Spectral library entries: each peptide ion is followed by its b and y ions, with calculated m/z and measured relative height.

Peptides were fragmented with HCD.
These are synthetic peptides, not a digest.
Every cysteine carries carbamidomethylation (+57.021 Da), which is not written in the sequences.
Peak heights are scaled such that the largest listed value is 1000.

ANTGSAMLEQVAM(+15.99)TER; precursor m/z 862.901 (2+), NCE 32
979.4513|1000 "y8";
623.2817|849 "y5";
1092.5354|766 "y9";
850.4088|632 "y7";
1223.5759|567 "y10";
186.0873|472 "b2";
722.3502|382 "y6";
405.2092|360 "y3";
1294.6130|328 "y11";
175.1190|280 "y1";
552.2446|247 "y4";
287.1350|203 "b3";
1381.6450|179 "y12";
502.2256|166 "b6";
1438.6665|162 "y13";
431.1885|113 "b5";
304.1616|111 "y2";
344.1565|104 "b4";
633.2661|87 "b7";
1539.7141|71 "y14";
1102.5198|62 "b11";
875.3928|36 "b9"

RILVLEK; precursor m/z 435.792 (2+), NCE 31
595.4290|1000 "b5";
482.3449|971 "b4";
724.4716|809 "b6";
147.1128|757 "y1";
276.1554|238 "y2";
383.2765|199 "b3";
389.2395|123 "y3";
270.1924|35 "b2";
488.3079|33 "y4";
601.3920|29 "y5";
714.4760|20 "y6";
241.6761|14 "b4²⁺";
298.2181|10 "b5²⁺"

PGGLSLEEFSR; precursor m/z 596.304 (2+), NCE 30
867.4207|1000 "y7";
1094.5476|728 "y10";
212.1030|532 "b3";
667.3046|430 "y5";
780.3887|398 "y6";
325.1870|360 "b4";
1037.5262|349 "y9";
155.0815|320 "b2";
538.2620|192 "y4";
980.5048|172 "y8";
412.2191|154 "b5";
175.1190|154 "y1";
409.2194|114 "y3";
525.3031|65 "b6";
783.3883|47 "b8";
262.1510|47 "y2";
519.2667|27 "y9²⁺"

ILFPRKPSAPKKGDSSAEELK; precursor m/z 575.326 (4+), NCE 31
691.3760|1000 "y19³⁺";
729.0707|531 "y20³⁺";
642.3532|458 "y18³⁺";
227.1754|236 "b2";
260.1969|173 "y2";
147.1128|123 "y1";
935.4316|113 "y9";
644.8408|88 "y12²⁺";
680.3594|81 "y13²⁺";
680.3688|81 "b19³⁺";
637.3547|57 "b18³⁺";
532.2669|56 "y10²⁺";
763.3832|54 "y7";
1063.5266|36 "y10";
1020.0496|31 "b19²⁺";
772.4017|29 "y15²⁺";
955.5283|28 "b18²⁺";
515.2703|28 "y15³⁺";
589.3192|24 "y5";
676.3512|21 "y6";
878.4102|21 "y8";
389.2395|19 "y3";
518.2820|18 "y4";
755.4927|17 "b6";
718.0635|14 "b20³⁺";
723.8754|14 "y14²⁺";
618.3848|13 "b11²⁺";
1010.6146|13 "b9";
836.4492|11 "y16²⁺";
963.0262|10 "y18²⁺";
594.3405|10 "b17³⁺";
374.2438|9 "b3";
430.2296|6 "y12³⁺"

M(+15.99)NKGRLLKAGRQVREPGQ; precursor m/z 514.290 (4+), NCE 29
555.6604|1000 "y15³⁺";
598.3588|824 "y16³⁺";
636.3730|519 "y17³⁺";
613.3416|340 "y11²⁺";
490.2892|274 "b13³⁺";
549.2941|258 "y10²⁺";
147.0764|145 "y1";
585.3370|129 "b15³⁺";
301.1506|104 "y3";
302.1552|92 "b5²⁺";
414.5802|88 "b11³⁺";
485.2649|87 "y8²⁺";
669.8837|82 "y12²⁺";
415.2393|72 "b7²⁺";
726.4257|70 "y13²⁺";
262.0856|68 "b2";
479.2867|59 "b8²⁺";
457.2664|45 "b12³⁺";
542.3229|39 "b14³⁺";
813.4213|35 "y7";
204.0979|33 "y2";
536.6533|32 "y14³⁺";
358.6972|29 "b6²⁺";
409.2302|23 "y11³⁺";
621.3666|21 "b11²⁺";
543.3160|21 "b10²⁺";
446.9249|19 "y12³⁺"

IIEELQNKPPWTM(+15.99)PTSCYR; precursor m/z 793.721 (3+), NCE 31
783.3454|1000 "y6";
706.3103|931 "y11²⁺";
227.1754|789 "b2";
1411.6133|499 "y11";
485.2606|410 "b4";
356.2180|240 "b3";
770.3578|193 "y12²⁺";
930.3808|193 "y7";
827.3793|149 "y13²⁺";
1076.9932|143 "y17²⁺";
1031.4285|138 "y8";
1314.5605|138 "y10";
585.2449|122 "y4";
891.4085|119 "y14²⁺";
175.1190|115 "y1";
392.1763|109 "y6²⁺";
947.9506|92 "y15²⁺";
686.2927|85 "y5";
1012.4719|74 "y16²⁺";
657.7839|67 "y10²⁺";
598.3447|60 "b5";
726.4033|43 "b6";
498.2129|34 "y3";
1217.5078|30 "y9";
465.6940|26 "y7²⁺";
1133.5352|20 "y18²⁺";
581.8270|15 "b10²⁺"

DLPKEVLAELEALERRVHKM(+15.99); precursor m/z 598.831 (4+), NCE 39
166.0532|1000 "y1";
799.4276|490 "y13²⁺";
699.3878|463 "y11²⁺";
642.8457|431 "y10²⁺";
682.3770|400 "b6";
229.1183|369 "b2";
454.2660|320 "b4";
763.9090|309 "y12²⁺";
578.3244|210 "y9²⁺";
583.3086|206 "b5";
855.9696|157 "y14²⁺";
905.5038|134 "y15²⁺";
294.1482|134 "y2";
970.0251|133 "y16²⁺";
700.3918|120 "b18³⁺";
795.4611|118 "b7";
722.0684|102 "y18³⁺";
421.7425|98 "y6²⁺";
689.7175|94 "y17³⁺";
533.2875|77 "y13³⁺";
466.5942|69 "y11³⁺";
326.1711|54 "b3";
281.4974|53 "y6³⁺"

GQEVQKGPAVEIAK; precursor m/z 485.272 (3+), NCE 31
634.8641|1000 "y12²⁺";
784.4564|976 "y8";
186.0873|910 "b2";
912.5513|501 "y9";
147.1128|476 "y1";
727.4349|419 "y7";
218.1499|383 "y2";
456.7793|346 "y9²⁺";
460.2766|343 "y4";
570.3428|321 "y11²⁺";
559.3450|252 "y5";
520.8086|234 "y10²⁺";
630.3821|228 "y6";
315.1299|219 "b3";
364.2211|196 "y7²⁺";
331.2340|162 "y3";
392.7318|46 "y8²⁺"